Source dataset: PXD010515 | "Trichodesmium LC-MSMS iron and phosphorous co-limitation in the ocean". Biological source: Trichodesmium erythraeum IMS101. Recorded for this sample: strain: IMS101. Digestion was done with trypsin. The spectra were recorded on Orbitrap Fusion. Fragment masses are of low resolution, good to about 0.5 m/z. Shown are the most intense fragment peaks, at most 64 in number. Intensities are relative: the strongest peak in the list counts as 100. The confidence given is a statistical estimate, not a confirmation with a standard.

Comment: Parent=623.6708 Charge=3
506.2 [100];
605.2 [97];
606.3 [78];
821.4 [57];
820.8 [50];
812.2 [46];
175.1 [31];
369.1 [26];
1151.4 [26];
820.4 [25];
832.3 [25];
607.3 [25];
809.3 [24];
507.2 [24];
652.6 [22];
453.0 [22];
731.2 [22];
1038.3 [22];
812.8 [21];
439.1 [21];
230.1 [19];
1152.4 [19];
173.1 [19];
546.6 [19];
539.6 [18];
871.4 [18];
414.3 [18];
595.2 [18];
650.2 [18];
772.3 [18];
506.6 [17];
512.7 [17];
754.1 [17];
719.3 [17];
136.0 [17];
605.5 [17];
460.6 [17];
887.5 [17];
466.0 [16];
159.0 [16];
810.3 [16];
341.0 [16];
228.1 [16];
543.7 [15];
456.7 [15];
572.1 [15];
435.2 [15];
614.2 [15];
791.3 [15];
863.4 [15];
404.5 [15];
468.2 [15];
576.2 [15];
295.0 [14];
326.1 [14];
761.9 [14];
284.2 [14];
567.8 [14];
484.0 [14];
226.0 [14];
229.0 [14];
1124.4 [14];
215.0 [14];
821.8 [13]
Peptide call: GATPPRDDLNNLVAFLR 99%
Formula: C82H133N25O25; Precursor error: +0.1 ppm; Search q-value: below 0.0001; From protein: Cytochrome c-550-like protein (psbV2, Q111E8); Position in protein: 99-115
Fragment matches:
506.2 [100] (y4);
605.2 [97] (y5);
606.3 [78] (unknown);
821.4 [57] (unknown);
820.8 [50] (y14 2+);
812.2 [46] (unknown);
175.1 [31] (y1);
369.1 [26] (unknown);
1151.4 [26] (b11);
820.4 [25] (unknown);
832.3 [25] (y7);
607.3 [25] (unknown);
809.3 [24] (unknown);
507.2 [24] (unknown);
652.6 [22] (unknown);
453.0 [22] (unknown);
731.2 [22] (unknown);
1038.3 [22] (unknown);
812.8 [21] (unknown);
439.1 [21] (unknown);
230.1 [19] (b3);
1152.4 [19] (b11 isotope);
173.1 [19] (unknown);
546.6 [19] (unknown);
539.6 [18] (unknown);
871.4 [18] (y15 2+);
414.3 [18] (unknown);
595.2 [18] (unknown);
650.2 [18] (unknown);
772.3 [18] (y13 2+);
506.6 [17] (unknown);
512.7 [17] (unknown);
754.1 [17] (unknown);
719.3 [17] (unknown);
136.0 [17] (unknown);
605.5 [17] (unknown);
460.6 [17] (unknown);
887.5 [17] (unknown);
466.0 [16] (unknown);
159.0 [16] (unknown);
810.3 [16] (unknown);
341.0 [16] (unknown);
228.1 [16] (unknown);
543.7 [15] (unknown);
456.7 [15] (unknown);
572.1 [15] (unknown);
435.2 [15] (y3);
614.2 [15] (unknown);
791.3 [15] (b15 2+);
863.4 [15] (unknown);
404.5 [15] (unknown);
468.2 [15] (unknown);
576.2 [15] (b11 2+);
295.0 [14] (unknown);
326.1 [14] (unknown);
761.9 [14] (unknown);
284.2 [14] (unknown);
567.8 [14] (unknown);
484.0 [14] (unknown);
226.0 [14] (unknown);
229.0 [14] (unknown);
1124.4 [14] (unknown);
215.0 [14] (unknown);
821.8 [13] (unknown)